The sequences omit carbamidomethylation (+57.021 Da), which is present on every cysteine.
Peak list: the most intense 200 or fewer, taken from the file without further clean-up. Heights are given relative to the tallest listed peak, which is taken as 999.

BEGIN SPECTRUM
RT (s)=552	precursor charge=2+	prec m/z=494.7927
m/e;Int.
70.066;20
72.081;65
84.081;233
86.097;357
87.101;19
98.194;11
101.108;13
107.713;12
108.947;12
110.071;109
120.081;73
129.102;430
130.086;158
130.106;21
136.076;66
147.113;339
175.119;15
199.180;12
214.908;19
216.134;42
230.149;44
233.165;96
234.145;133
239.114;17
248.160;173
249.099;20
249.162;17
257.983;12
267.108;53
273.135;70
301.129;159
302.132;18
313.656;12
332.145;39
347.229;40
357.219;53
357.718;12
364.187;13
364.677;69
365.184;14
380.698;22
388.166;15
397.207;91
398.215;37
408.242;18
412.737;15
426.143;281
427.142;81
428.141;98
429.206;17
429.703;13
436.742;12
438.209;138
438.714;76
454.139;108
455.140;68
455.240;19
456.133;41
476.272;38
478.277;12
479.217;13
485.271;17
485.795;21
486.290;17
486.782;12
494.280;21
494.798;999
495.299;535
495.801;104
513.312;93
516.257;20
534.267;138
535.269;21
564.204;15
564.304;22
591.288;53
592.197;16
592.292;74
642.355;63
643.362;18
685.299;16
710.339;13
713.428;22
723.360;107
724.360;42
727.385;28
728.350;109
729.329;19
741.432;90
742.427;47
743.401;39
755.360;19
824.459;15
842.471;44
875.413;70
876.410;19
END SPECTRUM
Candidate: RKLDEVTK
Probability: 99%
Chemical formula: C42H77N13O14; Backbone bonds with an ion: 5 of 7; Residues whose order the peaks leave open: R1-L3
Peak annotations: {"72.081": "immonium V", "84.081": "immonium K-NH3", "86.097": "immonium L/I", "87.101": "immonium L/I isotope", "101.108": "immonium K", "129.102": "y_1-H2O", "130.086": "y_1-NH3", "130.106": "y_1-H2O isotope", "147.113": "y_1", "230.149": "y_2-H2O", "248.160": "y_2", "249.162": "y_2 isotope", "347.229": "y_3", "412.737": "b_7-H2O++", "476.272": "y_4", "485.795": "parent-H2O++", "513.312": "b_4", "591.288": "y_5", "642.355": "b_5", "643.362": "b_5 isotope", "713.428": "a_6", "741.432": "b_6", "824.459": "b_7-H2O", "842.471": "b_7"}

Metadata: Source species: Nasonia vitripennis. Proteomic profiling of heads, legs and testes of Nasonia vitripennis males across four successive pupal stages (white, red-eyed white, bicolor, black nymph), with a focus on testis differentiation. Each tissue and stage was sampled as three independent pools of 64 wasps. Cleavage enzyme: trypsin. Measured on Q Exactive HF.